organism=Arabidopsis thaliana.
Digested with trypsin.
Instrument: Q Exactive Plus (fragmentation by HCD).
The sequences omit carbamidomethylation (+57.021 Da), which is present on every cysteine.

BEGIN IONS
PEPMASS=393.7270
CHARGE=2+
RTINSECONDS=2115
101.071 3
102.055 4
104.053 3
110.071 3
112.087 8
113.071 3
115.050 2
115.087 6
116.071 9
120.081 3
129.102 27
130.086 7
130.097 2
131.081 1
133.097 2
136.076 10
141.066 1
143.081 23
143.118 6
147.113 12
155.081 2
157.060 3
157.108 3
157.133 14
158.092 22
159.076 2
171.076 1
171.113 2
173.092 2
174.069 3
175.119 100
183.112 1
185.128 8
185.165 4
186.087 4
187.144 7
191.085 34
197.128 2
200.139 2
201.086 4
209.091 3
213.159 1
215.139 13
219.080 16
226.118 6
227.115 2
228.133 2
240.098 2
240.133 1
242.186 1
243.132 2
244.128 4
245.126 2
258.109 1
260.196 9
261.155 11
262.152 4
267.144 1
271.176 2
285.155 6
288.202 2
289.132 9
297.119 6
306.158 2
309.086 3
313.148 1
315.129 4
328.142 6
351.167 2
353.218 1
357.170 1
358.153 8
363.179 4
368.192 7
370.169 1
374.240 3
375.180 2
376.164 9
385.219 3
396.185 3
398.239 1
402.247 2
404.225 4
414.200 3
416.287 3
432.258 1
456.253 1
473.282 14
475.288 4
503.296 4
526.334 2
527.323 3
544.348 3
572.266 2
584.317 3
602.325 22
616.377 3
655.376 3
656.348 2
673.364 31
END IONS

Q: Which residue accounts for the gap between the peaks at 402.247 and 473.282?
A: They sit 71.035 apart, and that matches alanine (A) (residue mass 71.037).

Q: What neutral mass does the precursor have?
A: 785.439 Da, from (m/z − 1.00728) × 2.

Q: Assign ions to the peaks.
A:
175.119	y1 +R
288.202	y2 +L
402.247	y3 +N
473.282	y4 +A
602.325	y5 +E
673.364	y6 +A
185.128	b2 +IA
157.108	y1-H2O
158.092	y1-NH3
271.176	y2-NH3
456.253	y4-NH3
584.317	y5-H2O
157.133	a2
297.119	int EAN-H2O
315.129	int EAN
102.055	imm E
112.087	imm R-NH3

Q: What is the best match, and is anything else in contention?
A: IAEANLR
Match probability: 0.99

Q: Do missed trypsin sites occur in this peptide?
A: No.

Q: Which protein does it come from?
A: ATP synthase epsilon chain, chloroplastic (atpE, P09468), residues 98 to 104.

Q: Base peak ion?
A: It is y1 at m/z 175.119: the last residue (R), charge 1+.